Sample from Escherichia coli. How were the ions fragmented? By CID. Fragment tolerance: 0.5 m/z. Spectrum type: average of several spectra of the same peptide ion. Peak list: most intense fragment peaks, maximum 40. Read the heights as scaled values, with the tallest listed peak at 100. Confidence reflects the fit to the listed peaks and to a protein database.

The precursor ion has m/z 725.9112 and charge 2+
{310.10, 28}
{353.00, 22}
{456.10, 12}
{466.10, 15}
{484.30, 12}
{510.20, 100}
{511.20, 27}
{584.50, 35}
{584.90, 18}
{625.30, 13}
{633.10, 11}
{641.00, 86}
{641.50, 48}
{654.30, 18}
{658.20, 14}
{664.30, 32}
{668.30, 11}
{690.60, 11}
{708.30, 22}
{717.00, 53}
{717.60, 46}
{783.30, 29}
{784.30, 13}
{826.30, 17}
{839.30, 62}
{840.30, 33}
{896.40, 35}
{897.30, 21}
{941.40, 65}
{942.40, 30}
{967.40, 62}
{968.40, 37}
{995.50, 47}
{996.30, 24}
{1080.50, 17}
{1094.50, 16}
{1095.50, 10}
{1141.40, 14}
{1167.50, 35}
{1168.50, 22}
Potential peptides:
#1 AVISLKDVDSIYK (very strong, 99%)
Chemical formula: C66H111N15O21; Monoisotopic mass: 1449.8079 Da; Matched intensity: 62%; Bond coverage: 9 of 12; Source protein: CTP synthase (pyrG, P0A7E5); Residues whose order the peaks leave open: D7-V8, S10-I11, Y12-K13
Labelled peaks:
{310.10, 28} "y2"
{353.00, 22} "?"
{456.10, 12} "?"
{466.10, 15} "b5-H2O"
{484.30, 12} "b5 or y8(2+)"
{510.20, 100} "y4"
{511.20, 27} "y4 M+1"
{584.50, 35} "y10(2+)"
{584.90, 18} "?"
{625.30, 13} "y5"
{633.10, 11} "?"
{641.00, 86} "y11(2+)"
{641.50, 48} "?"
{654.30, 18} "?"
{658.20, 14} "?"
{664.30, 32} "?"
{668.30, 11} "?"
{690.60, 11} "y12(2+)"
{708.30, 22} "?"
{717.00, 53} "parent-H2O(2+)"
{717.60, 46} "?"
{783.30, 29} "?"
{784.30, 13} "?"
{826.30, 17} "b8"
{839.30, 62} "y7"
{840.30, 33} "y7 M+1"
{896.40, 35} "?"
{897.30, 21} "?"
{941.40, 65} "b9"
{942.40, 30} "b9 M+1"
{967.40, 62} "y8"
{968.40, 37} "y8 M+1"
{995.50, 47} "?"
{996.30, 24} "?"
{1080.50, 17} "y9"
{1094.50, 16} "?"
{1095.50, 10} "?"
{1141.40, 14} "?"
{1167.50, 35} "y10"
{1168.50, 22} "y10 M+1"